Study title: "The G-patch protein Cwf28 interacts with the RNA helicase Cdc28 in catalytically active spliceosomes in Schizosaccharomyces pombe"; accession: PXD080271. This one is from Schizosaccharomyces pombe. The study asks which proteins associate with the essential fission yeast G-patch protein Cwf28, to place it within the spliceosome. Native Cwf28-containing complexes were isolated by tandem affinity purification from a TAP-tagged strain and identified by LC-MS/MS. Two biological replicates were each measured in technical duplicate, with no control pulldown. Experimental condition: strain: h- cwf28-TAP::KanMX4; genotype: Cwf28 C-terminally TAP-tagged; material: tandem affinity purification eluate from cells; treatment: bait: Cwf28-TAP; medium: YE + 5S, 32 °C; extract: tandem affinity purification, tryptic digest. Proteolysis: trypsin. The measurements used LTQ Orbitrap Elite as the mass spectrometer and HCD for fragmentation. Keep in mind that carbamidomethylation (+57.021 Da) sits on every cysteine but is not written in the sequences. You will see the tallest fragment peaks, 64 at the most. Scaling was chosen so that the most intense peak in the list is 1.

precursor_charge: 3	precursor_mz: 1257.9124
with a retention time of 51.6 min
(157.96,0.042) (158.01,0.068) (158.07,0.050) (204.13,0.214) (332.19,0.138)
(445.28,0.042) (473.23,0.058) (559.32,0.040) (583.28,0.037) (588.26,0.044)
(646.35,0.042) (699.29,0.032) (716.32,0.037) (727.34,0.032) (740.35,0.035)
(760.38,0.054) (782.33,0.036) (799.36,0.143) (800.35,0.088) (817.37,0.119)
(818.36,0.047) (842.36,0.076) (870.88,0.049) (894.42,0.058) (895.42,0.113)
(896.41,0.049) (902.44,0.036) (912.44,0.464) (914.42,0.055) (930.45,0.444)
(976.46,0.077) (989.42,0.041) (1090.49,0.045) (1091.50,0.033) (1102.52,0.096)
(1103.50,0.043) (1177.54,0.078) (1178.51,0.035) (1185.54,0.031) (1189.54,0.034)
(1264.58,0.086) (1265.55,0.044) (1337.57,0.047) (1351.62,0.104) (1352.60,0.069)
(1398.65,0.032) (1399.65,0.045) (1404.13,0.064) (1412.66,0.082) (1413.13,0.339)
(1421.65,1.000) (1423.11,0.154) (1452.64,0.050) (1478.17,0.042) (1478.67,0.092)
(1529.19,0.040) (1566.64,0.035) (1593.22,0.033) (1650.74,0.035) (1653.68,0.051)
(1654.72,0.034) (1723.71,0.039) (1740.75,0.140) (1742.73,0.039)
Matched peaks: 204.13 -> y2, 332.19 -> y3, 445.28 -> y4, 559.32 -> y5, 646.35 -> y6, 760.38 -> y7, 976.46 -> y9, 1177.54 -> y11, 1264.58 -> y12, 1351.62 -> y13, 1452.64 -> y14, 1740.75 -> y17, 870.88 -> y17^2+, 1337.57 -> y26^2+, 1421.65 -> y28^2+, 1478.17 -> y29^2+, 473.23 -> b5, 588.26 -> b6, 716.32 -> b7, 817.37 -> b8, 930.45 -> b9, 818.36 -> y16-18^2+, 1723.71 -> y17-17, 1178.51 -> y23-18^2+, 1412.66 -> y28-18^2+, 1413.13 -> y28-17^2+, 699.29 -> b7-17, 799.36 -> b8-18, 800.35 -> b8-17, 912.44 -> b9-18, 583.28 -> int. PASNVN, 1478.67 -> y29^2+ isotope
Candidate sequences:
1) ATSNVDQTIPASNVNSGDFISSNTSSSNSENSNIQGK 0.99
Modified residues: none; Chemical formula: C151H243N47O66; Calculated mass: 3770.7103 Da; Bonds covered: 18 of 36; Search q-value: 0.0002; Protein match: WW domain-containing protein C2F3.14c (SPAC2F3.14c, O14097); Location: 9-45